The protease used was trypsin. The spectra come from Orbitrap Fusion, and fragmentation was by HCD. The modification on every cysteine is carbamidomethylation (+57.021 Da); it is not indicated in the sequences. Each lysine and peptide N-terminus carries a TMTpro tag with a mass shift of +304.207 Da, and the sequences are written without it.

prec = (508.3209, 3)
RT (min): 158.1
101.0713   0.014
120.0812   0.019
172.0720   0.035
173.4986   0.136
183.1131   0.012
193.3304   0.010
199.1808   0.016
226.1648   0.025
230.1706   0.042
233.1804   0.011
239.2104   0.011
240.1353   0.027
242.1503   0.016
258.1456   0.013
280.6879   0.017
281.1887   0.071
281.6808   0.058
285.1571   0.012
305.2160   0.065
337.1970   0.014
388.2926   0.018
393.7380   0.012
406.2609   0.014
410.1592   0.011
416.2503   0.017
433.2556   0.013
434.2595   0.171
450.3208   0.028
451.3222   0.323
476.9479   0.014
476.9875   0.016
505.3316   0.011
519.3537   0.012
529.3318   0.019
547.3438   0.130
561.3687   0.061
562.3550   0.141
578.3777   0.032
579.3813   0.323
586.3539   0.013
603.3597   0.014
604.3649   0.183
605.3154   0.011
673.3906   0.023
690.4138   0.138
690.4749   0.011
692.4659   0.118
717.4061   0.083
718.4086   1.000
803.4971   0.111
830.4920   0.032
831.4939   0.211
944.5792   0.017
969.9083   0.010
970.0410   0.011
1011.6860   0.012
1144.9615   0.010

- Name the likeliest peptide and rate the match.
  * ELGNIIQK - 0.99

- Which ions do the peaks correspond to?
  y1: 451.3222
y1++: 226.1648
y2: 579.3813
y3: 692.4659
b1: 434.2595
b2: 547.3438
b3: 604.3649
b4: 718.4086
b5: 831.4939
b6: 944.5792
y2-H2O: 561.3687
y2-NH3: 562.3550
y2-NH3++: 281.6808
b2-H2O: 529.3318
b3-H2O: 586.3539
a1: 406.2609
a2: 519.3537
a4: 690.4138
a5: 803.4971
int(GN): 172.0720
int(IQ): 242.1503
int(LGN): 285.1571
imm(Q): 101.0713
whole tag: 305.2160

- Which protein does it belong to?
  Methionine aminopeptidase 1 (Metap1, Q8BP48), residues 271 to 278; it is shared, with other genes numbering 1.

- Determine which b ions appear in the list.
  b1, b2, b3, b4, b5 and b6.